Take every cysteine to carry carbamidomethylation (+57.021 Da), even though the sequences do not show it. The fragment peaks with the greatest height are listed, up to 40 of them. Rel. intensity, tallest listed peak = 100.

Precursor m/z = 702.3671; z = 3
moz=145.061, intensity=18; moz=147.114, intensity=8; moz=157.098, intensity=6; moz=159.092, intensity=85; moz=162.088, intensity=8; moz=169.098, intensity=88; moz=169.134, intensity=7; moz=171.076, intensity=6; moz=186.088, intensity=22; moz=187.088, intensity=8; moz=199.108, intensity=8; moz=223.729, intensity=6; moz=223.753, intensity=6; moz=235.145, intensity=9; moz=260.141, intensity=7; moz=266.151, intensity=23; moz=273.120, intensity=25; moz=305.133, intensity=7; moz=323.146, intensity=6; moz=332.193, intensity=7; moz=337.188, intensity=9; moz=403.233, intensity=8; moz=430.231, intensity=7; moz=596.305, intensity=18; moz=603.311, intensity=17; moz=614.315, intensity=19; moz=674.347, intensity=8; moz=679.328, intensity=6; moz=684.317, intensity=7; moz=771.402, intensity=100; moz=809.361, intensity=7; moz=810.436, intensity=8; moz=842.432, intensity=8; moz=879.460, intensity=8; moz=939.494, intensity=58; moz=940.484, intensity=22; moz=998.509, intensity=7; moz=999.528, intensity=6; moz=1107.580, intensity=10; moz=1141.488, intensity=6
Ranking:
  KAETPSPVSTPAPAPAAEAAGGK (confidence 99%)
Molecular formula: C91H149N25O32
Calculated mass: 2104.0800 Da
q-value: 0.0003
Protein match: Eukaryotic translation initiation factor 5B (SMACR_01718, A0A8S9A5E6)
Position in protein: 195-217
Taxon: Sordaria macrospora
Order not shown by the fragments: K1-T4, P5-S6, P7-V8, S9-T10, P11-A12, A17-E18, A20-G22
Peak assignments: 771.40 -> y9, 169.10 -> int(PA), 939.49 -> y11, 266.15 -> int(PAP), 186.09 -> int(AGG), 614.32 -> b6, 596.31 -> b6-18, 603.31 -> y7, 1107.58 -> y13, 337.19 -> int(PAPA), 842.43 -> y10, 674.35 -> y8, 810.44 -> b8, 879.46 -> b9-18, 403.23 -> y5, 199.11 -> int(TP), 147.11 -> y1, 430.23 -> b4, 332.19 -> y4, 998.51 -> b10

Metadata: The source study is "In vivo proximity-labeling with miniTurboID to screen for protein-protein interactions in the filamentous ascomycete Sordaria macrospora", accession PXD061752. The material is from Sordaria macrospora. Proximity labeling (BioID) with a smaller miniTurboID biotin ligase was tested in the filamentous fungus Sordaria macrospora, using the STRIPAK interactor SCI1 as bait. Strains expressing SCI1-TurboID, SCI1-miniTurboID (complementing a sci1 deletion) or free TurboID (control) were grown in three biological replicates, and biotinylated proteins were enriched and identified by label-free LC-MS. enzyme=trypsin. The data come from Q Exactive HF. Fragment m/z values are singly charged equivalents where a charge could be assigned, and as recorded otherwise.